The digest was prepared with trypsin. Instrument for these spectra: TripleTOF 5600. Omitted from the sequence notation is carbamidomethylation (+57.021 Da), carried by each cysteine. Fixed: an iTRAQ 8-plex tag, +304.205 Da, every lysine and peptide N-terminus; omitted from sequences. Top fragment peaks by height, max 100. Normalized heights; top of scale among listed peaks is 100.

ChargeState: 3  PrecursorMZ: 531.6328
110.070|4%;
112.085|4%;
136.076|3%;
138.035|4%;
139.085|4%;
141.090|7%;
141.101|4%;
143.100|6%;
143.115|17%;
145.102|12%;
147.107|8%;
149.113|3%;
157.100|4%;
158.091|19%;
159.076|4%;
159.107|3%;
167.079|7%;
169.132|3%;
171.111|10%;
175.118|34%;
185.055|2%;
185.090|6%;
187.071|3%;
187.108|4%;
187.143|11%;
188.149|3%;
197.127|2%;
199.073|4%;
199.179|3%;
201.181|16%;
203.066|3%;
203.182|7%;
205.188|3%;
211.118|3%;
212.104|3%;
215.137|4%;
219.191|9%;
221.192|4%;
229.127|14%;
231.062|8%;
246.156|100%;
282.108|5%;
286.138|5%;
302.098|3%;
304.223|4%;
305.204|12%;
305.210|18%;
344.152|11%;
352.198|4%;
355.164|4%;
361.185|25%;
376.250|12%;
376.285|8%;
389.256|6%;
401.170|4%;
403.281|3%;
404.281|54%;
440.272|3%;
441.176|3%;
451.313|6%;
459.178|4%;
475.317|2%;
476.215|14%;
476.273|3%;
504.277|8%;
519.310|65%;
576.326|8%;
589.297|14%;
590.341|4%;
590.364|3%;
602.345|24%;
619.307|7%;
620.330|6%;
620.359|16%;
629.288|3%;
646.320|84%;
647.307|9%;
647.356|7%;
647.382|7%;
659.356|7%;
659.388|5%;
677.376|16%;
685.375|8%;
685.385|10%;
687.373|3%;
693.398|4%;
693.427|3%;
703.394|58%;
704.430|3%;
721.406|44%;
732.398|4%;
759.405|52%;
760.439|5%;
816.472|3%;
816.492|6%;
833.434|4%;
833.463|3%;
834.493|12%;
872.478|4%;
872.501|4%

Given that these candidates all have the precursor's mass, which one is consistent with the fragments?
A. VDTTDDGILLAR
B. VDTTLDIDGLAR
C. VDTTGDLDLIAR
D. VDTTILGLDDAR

Option D. Matched b and y ions by option: 7 for A, 9 for B, 7 for C and 13 for D.

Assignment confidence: very high, 99%
Identified fragments:
158.091 → y1-NH3
159.076 → internal DA-CO
175.118 → y1
187.071 → internal DA
203.066 → internal DD-CO
229.127 → y2-NH3
231.062 → internal DD
246.156 → y2
286.138 → internal GLD
302.098 → internal DDA
344.152 → y3-NH3
361.185 → y3
376.285 → a1
401.170 → internal GLDD
404.281 → b1
459.178 → y4-NH3
476.215 → y4
519.310 → b2
589.297 → y5
602.345 → b3-H2O
620.359 → b3
629.288 → y6-NH3
646.320 → y6
703.394 → b4-H2O
721.406 → b4
759.405 → y7
816.472 → b5-H2O
834.493 → b5
872.478 → y8